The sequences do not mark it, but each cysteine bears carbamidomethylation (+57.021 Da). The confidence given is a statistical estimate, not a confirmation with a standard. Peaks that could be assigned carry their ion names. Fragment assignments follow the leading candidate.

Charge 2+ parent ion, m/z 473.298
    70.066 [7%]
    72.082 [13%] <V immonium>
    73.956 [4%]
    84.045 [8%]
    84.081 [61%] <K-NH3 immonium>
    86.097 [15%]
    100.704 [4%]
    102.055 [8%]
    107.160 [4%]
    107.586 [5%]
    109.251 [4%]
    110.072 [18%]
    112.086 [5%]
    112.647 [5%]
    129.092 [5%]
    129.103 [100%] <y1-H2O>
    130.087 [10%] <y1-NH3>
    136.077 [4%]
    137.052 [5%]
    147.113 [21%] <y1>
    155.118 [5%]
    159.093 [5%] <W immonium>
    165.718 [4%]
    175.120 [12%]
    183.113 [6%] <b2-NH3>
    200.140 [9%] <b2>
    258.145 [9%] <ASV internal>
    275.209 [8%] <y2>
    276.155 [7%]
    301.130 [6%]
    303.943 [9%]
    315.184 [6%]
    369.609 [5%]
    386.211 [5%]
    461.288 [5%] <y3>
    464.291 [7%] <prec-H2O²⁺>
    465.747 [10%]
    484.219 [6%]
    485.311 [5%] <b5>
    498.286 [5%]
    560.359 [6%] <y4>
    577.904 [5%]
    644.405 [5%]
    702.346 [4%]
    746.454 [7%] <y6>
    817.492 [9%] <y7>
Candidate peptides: {"KASVVWKK": 0.99}
Mods: none
Matched intensity: 59%
Bond coverage: 6 of 7
Protein: Obscurin (Obscn, A2AAJ9)
Protein positions: 4773-4780
Taxon: Mus musculus
Precursor neutral mass: 944.581 Da

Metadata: In terms of species, the sample is from Mus musculus. Protein cleavage by trypsin. Note that the data were acquired on Q Exactive HF with HCD fragmentation.